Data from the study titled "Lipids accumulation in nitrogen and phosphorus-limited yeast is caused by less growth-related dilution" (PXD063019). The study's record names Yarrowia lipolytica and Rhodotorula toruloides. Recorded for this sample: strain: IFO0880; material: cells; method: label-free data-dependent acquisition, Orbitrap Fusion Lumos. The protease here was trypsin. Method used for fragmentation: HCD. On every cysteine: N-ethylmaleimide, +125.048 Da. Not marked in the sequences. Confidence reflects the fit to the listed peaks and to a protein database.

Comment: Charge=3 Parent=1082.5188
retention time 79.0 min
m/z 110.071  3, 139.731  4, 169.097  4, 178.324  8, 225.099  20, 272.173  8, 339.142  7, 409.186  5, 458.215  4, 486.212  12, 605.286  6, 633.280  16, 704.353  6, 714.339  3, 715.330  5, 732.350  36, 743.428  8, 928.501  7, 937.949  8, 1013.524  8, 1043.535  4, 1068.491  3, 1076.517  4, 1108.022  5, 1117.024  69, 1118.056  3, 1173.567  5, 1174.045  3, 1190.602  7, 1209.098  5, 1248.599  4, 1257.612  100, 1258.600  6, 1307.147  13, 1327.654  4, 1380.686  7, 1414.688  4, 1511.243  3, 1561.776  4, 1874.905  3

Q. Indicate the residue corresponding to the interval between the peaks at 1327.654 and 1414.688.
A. Delta = 87.034; match: serine (S) (residue mass 87.032).

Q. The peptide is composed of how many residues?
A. 29 residues long.

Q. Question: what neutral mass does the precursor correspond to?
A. Taking the proton mass 1.00728 off the m/z and then multiplying by 3 gives 3244.535 Da.

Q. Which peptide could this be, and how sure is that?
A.
  SHNFFVPAIPSSSPSEFSHFDANPQFVPR [0.99]

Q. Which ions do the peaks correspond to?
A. imm. H 110.071 | internal PA 169.097 | b2 225.099 | y2 272.173 | b3 339.142 | internal NFF 409.186 | a4 458.215 | b4 486.212 | a5 605.286 | b5 633.280 | a6 704.353 | b6-H2O 714.339 | b6-NH3 715.330 | b6 732.350 | y6 743.428 | y8 928.501 | y16(2+) 937.949 | b9 1013.524 | y9 1043.535 | y19(2+) 1068.491 | precursor-H2O(3+) 1076.517 | y20-H2O(2+) 1108.022 | y20(2+) 1117.024 | y21(2+) 1173.567 | y10 1190.602 | y22(2+) 1209.098 | y23-H2O(2+) 1248.599 | y23(2+) 1257.612 | y24(2+) 1307.147 | y11 1327.654 | y25(2+) 1380.686 | y12 1414.688 | y27(2+) 1511.243 | y13 1561.776 | y16 1874.905